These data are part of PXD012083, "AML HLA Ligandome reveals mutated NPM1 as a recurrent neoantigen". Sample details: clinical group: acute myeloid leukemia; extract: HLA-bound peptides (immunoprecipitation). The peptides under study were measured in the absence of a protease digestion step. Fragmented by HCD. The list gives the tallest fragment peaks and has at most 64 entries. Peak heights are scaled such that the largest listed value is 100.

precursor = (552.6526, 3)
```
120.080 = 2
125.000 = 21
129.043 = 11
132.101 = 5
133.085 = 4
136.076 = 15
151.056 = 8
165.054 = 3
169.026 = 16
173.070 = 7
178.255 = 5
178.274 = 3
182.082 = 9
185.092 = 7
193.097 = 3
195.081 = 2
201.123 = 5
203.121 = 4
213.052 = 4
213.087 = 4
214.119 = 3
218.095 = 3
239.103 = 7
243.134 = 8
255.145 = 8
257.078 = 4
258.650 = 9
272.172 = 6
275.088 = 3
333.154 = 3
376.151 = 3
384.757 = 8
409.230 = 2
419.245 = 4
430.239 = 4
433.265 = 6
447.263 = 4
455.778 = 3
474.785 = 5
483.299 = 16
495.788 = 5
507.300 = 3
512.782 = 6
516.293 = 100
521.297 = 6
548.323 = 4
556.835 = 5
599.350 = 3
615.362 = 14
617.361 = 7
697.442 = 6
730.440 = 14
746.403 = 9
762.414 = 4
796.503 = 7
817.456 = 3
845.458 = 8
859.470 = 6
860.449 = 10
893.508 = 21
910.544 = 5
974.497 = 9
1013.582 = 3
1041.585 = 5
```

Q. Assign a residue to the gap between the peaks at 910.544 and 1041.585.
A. Delta = 131.041; match: methionine (M) (residue mass 131.040).

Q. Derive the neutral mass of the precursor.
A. 1654.936 Da, found by subtracting 1.00728 from the m/z and multiplying the difference by 3.

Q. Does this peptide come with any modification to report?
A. No modification to report.

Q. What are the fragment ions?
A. y2 +PR at 272.172, y3 +F at 419.245, y4 +P at 516.293, y4++ at 258.650, y5 +V at 615.362, y6 +M at 746.403, y7 +N at 860.449, b6 at 697.442, b7 +V at 796.503, b8 +N at 910.544, b8++ at 455.778, b9 +M at 1041.585, b9++ at 521.297, y2-NH3 at 255.145, b8-NH3++ at 447.263, b9-NH3++ at 512.782, a2 at 201.123, internal-VN at 214.119, F immonium at 120.080

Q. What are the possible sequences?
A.
#1 DLRKLAVNMVPFPR, secure

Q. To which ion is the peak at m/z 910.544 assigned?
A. The ion observed at m/z 910.544 is b8. It represents the first 8 residues (DLRKLAVN), charge 1+.

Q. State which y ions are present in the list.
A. y2, y3, y4, y5, y6 and y7.